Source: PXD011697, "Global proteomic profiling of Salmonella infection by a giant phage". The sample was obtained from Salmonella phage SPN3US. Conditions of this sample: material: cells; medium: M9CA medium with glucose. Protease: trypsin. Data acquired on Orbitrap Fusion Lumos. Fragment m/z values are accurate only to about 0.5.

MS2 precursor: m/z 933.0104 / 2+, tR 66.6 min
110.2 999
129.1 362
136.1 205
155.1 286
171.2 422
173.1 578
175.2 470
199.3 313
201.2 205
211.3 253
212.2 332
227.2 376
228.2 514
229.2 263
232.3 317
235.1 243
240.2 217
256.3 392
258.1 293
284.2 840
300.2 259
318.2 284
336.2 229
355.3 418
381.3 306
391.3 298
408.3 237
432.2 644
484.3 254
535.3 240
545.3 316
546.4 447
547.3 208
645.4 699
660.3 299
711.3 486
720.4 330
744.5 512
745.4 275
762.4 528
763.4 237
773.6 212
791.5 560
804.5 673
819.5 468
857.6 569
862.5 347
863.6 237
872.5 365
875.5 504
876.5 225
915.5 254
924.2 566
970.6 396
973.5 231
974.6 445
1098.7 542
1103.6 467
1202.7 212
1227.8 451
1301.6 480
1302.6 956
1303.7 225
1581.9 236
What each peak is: 175.2 = y1 +R; 232.3 = y2 +G; 432.2 = y4 +LS; 546.4 = y5 +N; 645.4 = y6 +V; 744.5 = y7 +V; 857.6 = y8 +L; 970.6 = y9 +L; 1098.7 = y10 +Q; 1227.8 = y11 +E; 1581.9 = y14 +PEK; 791.5 = y14++; 284.2 = b2 +[Delta:H(2)C(2)]-EQ; 381.3 = b3 +P; 660.3 = b11++; 1103.6 = b9-H2O; 1202.7 = b10-H2O; 256.3 = a2; 924.2 = parent-H2O++; 547.3 = y5 isotope; 745.4 = y7 isotope
Call: [Delta:H(2)C(2)]-EQPEKEQLLVVNLSGR
How sure: more likely than not